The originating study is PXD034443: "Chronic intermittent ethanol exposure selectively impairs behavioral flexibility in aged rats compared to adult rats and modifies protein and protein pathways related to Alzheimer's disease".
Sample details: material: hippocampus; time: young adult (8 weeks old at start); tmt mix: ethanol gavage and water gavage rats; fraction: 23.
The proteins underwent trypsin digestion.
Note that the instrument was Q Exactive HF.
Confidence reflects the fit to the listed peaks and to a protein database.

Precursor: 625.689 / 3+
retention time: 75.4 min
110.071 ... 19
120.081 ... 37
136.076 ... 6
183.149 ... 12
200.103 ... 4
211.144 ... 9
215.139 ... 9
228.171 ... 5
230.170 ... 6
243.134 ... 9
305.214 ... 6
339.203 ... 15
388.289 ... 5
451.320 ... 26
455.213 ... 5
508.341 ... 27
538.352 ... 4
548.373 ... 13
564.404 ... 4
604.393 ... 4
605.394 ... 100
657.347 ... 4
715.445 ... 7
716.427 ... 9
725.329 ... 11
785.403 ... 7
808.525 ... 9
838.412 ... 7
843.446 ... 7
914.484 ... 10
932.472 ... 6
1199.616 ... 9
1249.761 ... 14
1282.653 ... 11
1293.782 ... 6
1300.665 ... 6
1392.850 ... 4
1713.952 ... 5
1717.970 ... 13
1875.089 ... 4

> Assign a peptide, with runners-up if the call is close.
LEETLAQFPLQPGK[TMTpro] (0.99)

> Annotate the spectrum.
451.320 -> y1, 508.341 -> y2, 605.394 -> y3, 243.134 -> b2, 657.347 -> b6, 785.403 -> b7, 932.472 -> b8, 715.445 -> y4-H2O, 716.427 -> y4-NH3, 455.213 -> b4-H2O, 215.139 -> a2, 183.149 -> internal PL-CO, 200.103 -> internal AQ, 211.144 -> internal PL, 339.203 -> internal PLQ, 120.081 -> F immonium, 305.214 -> intact tag